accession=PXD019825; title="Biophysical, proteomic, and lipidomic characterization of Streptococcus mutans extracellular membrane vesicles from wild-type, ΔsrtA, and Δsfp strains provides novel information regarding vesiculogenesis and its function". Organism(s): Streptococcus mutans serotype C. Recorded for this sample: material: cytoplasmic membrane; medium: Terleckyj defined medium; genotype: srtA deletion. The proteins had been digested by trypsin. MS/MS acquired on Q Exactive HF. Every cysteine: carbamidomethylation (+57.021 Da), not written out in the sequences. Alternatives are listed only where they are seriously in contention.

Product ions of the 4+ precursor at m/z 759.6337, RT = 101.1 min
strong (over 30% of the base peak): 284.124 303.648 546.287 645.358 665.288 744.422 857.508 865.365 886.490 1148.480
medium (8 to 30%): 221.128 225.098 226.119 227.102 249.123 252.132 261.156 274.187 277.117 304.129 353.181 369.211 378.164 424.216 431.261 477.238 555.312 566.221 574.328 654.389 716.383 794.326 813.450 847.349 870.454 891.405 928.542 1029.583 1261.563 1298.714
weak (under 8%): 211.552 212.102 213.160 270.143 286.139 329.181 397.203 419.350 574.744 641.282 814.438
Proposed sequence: SHPDEVEAPEGITFEVPTATAIVVN[Deamidated]GINK
Posterior probability: 0.98
Alternatives: none found
PTMs: deamidation on N25 | Chemical formula: C134H211N33O47 | Calculated mass: 3034.5135 Da | Intensity explained: 77% | Cleavages seen: 16 of 28 | Protein's organism: Streptococcus mutans | Stretches of unproven order: S1-H2, P3-E5, P9-G11, T13-V16, P17-A19, G26-I27, N28-K29
Fragment annotation: IV internal (213.160), TF-CO internal (221.128), b2 (225.098), PE internal (227.102), TF internal (249.123), PTA-H2O internal (252.132), y2 (261.156), PTA internal (270.143), FE internal (277.117), PEG internal (284.124), N[Deamidated]GI internal (286.139), VPTA internal (369.211), TFE internal (378.164), VEAP internal (397.203), y4 (431.261), y5 (546.287), PTATAI internal (555.312), b5 (566.221), b11^2 (574.744), y6 (645.358), b6 (665.288), y7 (744.422), b7 (794.326), b8-H2O (847.349), y8 (857.508), b8 (865.365), y9 (928.542), y10 (1029.583), b11 (1148.480), b12 (1261.563), y13 (1298.714)